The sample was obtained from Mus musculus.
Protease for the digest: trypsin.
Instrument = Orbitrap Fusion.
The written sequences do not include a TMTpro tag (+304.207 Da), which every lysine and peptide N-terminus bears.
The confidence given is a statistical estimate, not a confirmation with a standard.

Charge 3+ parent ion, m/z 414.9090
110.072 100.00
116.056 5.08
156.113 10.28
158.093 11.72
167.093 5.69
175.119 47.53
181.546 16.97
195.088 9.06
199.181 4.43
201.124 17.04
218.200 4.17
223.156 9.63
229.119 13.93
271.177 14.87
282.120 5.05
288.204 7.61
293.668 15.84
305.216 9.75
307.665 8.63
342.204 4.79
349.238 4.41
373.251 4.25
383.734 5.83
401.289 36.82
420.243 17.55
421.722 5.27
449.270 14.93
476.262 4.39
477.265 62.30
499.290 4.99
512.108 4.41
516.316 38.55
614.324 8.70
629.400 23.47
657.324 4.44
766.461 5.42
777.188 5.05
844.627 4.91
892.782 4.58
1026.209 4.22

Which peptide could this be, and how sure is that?
* N(+0.98)GHIDIIR: 0.99

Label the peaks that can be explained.
H immonium 110.072; y(1)-NH3 158.093; GH-CO internal 167.093; y(1) 175.119; GH internal 195.088; ID-CO internal 201.124; ID internal 229.119; y(2)-NH3 271.177; y(2) 288.204; cleaved tag 305.216; b(3)^2 307.665; IDI internal 342.204; y(6)^2 383.734; y(3) 401.289; b(1) 420.243; b(5)^2 421.722; a(2) 449.270; b(2) 477.265; y(4)-NH3 499.290; y(4) 516.316; b(3) 614.324; y(5) 629.400; y(6) 766.461

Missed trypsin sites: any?
No missed sites.

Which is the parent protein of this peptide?
Caskin-1 (Caskin1, Q6P9K8), residues 199 to 206.